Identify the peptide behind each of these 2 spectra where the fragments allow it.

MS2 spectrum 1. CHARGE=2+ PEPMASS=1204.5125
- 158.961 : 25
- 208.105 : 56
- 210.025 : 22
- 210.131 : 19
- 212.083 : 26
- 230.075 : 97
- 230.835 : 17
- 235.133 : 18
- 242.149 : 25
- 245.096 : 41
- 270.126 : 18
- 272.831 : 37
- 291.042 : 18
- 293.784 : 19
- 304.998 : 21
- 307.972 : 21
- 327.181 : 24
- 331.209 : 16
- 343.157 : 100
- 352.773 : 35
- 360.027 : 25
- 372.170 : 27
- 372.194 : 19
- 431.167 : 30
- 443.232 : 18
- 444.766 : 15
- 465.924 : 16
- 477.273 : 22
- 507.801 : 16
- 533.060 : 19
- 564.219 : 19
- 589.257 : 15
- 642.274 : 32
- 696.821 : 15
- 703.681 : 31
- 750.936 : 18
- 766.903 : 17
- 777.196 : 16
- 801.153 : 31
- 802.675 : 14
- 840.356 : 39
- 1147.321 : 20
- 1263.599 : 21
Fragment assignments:
y12	1263.599
b2	230.075
b3	343.157
Ranked matches: {"DNIQPM(ox)WEDPANSGGGHFEYK": "uncertain, 55%"}
Precursor neutral mass: 2407.010 Da

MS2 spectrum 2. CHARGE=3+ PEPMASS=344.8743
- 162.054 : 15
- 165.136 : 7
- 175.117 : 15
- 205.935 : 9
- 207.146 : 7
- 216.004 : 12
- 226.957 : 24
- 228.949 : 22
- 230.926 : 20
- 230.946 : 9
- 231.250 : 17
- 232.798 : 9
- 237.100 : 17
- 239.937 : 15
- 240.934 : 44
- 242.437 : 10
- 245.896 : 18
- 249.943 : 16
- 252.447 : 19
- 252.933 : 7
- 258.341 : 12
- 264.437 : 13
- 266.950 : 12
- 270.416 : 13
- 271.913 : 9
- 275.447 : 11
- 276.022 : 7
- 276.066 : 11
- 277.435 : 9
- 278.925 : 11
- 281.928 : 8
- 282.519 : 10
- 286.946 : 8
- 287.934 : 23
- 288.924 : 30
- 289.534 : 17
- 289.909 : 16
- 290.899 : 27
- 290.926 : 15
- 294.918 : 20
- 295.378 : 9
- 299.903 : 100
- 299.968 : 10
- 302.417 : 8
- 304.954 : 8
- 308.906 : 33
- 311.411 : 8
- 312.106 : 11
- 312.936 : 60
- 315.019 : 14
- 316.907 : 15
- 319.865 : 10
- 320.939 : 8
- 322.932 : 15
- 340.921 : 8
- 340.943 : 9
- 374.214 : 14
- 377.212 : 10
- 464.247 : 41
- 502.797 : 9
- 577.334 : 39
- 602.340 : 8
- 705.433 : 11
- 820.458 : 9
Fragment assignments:
y1	175.117
y3	377.212
y4	464.247
y5	577.334
y6	705.433
y7	820.458
Ranked matches: {"LVDKLSTTR": "probable, 90%"}
Calculated mass: 1031.5975 Da
Share of listed intensity explained: 12%
Precursor neutral mass: 1031.601 Da

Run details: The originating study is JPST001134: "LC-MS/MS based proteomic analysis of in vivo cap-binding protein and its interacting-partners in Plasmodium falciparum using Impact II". Source organism: Plasmodium falciparum 3D7. Peptides were produced with trypsin as the protease. Instrument for these spectra: impact II.